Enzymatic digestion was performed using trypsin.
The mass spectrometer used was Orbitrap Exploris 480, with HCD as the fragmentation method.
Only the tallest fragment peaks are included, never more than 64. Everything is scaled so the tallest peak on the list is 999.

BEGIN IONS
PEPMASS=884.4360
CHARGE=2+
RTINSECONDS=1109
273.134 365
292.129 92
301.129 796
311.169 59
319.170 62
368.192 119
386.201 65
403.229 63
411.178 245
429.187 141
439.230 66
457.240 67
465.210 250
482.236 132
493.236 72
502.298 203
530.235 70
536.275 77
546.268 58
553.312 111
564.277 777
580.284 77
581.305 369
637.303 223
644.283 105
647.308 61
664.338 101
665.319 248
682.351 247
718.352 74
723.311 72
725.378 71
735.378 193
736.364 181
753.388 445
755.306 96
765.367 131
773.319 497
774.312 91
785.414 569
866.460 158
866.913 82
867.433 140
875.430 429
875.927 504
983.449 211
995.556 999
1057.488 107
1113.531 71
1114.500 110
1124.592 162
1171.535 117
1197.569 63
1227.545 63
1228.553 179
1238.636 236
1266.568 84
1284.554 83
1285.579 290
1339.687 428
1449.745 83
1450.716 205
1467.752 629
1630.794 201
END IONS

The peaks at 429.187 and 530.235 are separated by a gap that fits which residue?
That is a gap of 101.048, so it matches threonine (T) (residue mass 101.048).

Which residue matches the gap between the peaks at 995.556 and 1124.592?
The residue matching the gap of 129.036 is glutamate (E), residue mass 129.043.

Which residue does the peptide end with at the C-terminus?
R = arginine.

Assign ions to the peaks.
403.229 (y(3) +VER); 502.298 (y(4) +V); 785.414 (y(7) +PAD); 995.556 (y(9) +PI); 1124.592 (y(10) +E); 1238.636 (y(11) +N); 1339.687 (y(12) +T); 1467.752 (y(13) +Q); 1630.794 (y(14) +Y); 301.129 (b(2) +HY); 429.187 (b(3) +Q); 530.235 (b(4) +T); 644.283 (b(5) +N); 773.319 (b(6) +E); 983.449 (b(8) +PI); 1266.568 (b(11) +PAD); 386.201 (y(3)-NH3); 1450.716 (y(13)-NH3); 411.178 (b(3)-H2O); 755.306 (b(6)-H2O); 273.134 (a(2)); 875.430 (precursor-H2O++); 875.927 (precursor-NH3++); 292.129 (int(YQ))

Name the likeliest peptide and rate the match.
#1 HYQTNEPIPADVVER, high
Another precursor seems to contribute: FSSC(cam)GGGGGSFGAGGGFGSR/2 at m/z 883.37, with 319.170 (y(3)); 580.284 (y(6)); 637.303 (y(7)); 765.367 (y(9)); 1227.545 (y(15))